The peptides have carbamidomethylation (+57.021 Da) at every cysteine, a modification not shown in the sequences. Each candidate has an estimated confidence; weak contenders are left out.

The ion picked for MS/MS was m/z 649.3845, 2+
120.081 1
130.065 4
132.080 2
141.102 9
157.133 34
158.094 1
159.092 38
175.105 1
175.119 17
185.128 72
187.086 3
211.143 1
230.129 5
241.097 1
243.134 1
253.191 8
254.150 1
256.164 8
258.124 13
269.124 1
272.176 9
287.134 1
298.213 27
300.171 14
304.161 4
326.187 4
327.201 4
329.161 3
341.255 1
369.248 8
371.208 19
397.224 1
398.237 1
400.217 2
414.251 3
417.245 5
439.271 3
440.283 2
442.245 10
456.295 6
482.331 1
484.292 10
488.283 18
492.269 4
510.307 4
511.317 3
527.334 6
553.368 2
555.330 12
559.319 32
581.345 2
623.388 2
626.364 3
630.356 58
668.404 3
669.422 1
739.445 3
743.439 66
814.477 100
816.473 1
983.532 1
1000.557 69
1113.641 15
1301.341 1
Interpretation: ALLWALAAALER
Reliability: confident, 99%
Other contenders: -
Mods: none | Chemical formula: C61H100N16O15 | Precursor error: -0.7 ppm | Cleavages seen: 10 of 11 | Measured neutral mass: 1296.754 Da | Order not shown by the fragments: A1-L2
Peak annotations:
157.133 a2
158.094 y1-17
159.092 Imm-W
175.119 y1
185.128 b2
230.129 int(WA-28)
243.134 int(LE)
256.164 int(ALA)
258.124 int(WA)
272.176 int(LW-28)
287.134 y2-17
298.213 b3
300.171 int(LW)
304.161 y2
327.201 int(ALAA)
371.208 int(LWA)
400.217 y3-17
417.245 y3
442.245 int(WALA)
456.295 a4
484.292 b4
488.283 y4
492.269 y9-17(2+)
527.334 a5
555.330 b5
559.319 y5
630.356 y6
739.445 b7
743.439 y7
814.477 y8
983.532 y9-17
1000.557 y9
1113.641 y10

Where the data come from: The origin of the sample is Homo sapiens. Recorded for this sample: run type: fraction series; strain: MHCC97H; material: cells; health: hepatocellular carcinoma; method: Q Exactive, data-dependent LC-MS/MS; fraction: fraction 23. Fragmentation was carried out by HCD.